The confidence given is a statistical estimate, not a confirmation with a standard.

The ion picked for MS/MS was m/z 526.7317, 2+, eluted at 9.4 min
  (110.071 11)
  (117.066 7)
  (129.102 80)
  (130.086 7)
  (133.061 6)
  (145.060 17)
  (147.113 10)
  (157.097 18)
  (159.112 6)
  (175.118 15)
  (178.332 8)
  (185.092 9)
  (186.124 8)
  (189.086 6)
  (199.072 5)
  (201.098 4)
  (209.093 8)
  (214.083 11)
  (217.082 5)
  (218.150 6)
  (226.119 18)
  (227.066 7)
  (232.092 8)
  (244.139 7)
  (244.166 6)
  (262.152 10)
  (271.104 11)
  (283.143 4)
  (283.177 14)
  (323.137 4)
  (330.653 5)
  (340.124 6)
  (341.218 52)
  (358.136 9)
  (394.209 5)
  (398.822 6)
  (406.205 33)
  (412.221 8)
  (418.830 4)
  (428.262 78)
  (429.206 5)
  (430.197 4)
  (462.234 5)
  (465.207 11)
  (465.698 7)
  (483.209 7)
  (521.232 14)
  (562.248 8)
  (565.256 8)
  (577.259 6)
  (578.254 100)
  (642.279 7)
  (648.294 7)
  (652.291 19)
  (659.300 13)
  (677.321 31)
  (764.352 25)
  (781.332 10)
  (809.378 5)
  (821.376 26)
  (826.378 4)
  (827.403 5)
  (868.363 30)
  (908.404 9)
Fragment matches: y8 868.363, y6 652.291, a2 157.097, y1 175.118, y2 262.152, y7 781.332, b2 185.092, y5 565.256, y9^2+ 483.209, y2-18 244.139
Match: SPSESSSESR
Certainty: 0.90
Molecular formula: C39H65N13O21
Precursor error: +6.7 ppm
Explained intensity: 15%
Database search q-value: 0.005
Neutral mass: 1051.449 Da

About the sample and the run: Taxon: Homo sapiens. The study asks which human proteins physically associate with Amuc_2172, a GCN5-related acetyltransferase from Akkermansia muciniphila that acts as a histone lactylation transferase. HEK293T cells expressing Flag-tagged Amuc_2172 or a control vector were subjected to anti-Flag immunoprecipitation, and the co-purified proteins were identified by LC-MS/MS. Recorded for this sample: strain: HEK293T; material: cells; genotype: overexpression of Flag-tagged Amuc_2172; treatment: bait: Flag-Amuc_2172; extract: anti-Flag immunoprecipitation. Peptides were produced with trypsin as the protease. Fragmentation was carried out by HCD, with Orbitrap Fusion Lumos as the instrument.